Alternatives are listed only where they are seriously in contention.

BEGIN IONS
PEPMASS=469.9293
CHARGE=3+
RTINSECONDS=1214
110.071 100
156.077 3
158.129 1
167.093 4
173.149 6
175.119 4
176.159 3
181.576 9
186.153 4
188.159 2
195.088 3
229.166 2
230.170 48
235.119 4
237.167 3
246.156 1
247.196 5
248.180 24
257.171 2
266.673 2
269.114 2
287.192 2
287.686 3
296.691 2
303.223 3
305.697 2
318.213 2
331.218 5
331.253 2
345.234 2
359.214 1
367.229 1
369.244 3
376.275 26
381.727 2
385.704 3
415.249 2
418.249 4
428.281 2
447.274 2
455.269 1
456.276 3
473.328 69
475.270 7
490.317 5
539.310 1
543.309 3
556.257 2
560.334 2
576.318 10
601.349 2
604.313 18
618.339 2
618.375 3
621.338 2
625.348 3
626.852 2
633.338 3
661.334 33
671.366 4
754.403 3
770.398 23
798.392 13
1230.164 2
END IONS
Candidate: [TMT6plex]-TSGEGHHPK[TMT6plex] - near certain, 99%
Molecular formula: C55[13C]8H100N16[15N]2O18; Precursor mass error: -0.8 ppm; Matched intensity: 73%; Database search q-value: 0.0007
What each peak is: 110.071 = H immonium, 167.093 = internal GH-CO, 195.088 = internal GH, 230.170 = tag ion, 235.119 = internal HP, 237.167 = y2++, 303.223 = a1, 305.697 = y3++, 331.218 = b1, 376.275 = y1, 418.249 = b2, 447.274 = a3, 473.328 = y2, 475.270 = b3, 576.318 = a4, 604.313 = b4, 633.338 = a5, 661.334 = b5, 770.398 = a6, 798.392 = b6

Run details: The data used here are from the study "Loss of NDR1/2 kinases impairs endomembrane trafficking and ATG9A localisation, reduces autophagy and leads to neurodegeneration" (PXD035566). The sample analysed here came from Mus musculus. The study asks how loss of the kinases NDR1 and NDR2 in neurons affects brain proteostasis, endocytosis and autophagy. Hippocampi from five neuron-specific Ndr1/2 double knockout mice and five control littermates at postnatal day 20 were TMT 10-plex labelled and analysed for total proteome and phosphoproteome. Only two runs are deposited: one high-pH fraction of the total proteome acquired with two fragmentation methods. Experimental condition: strain: C57BL/6J background; material: hippocampus; time: postnatal day 20; extract: total proteome (phospho-enrichment flow-through), high-pH reversed-phase fraction; tmt mix: 5 control and 5 Ndr1/2 double knockout hippocampi; fraction: high-pH fraction 4. enzyme=trypsin. The fragmentation method was HCD, and the measurements were made on Orbitrap Eclipse.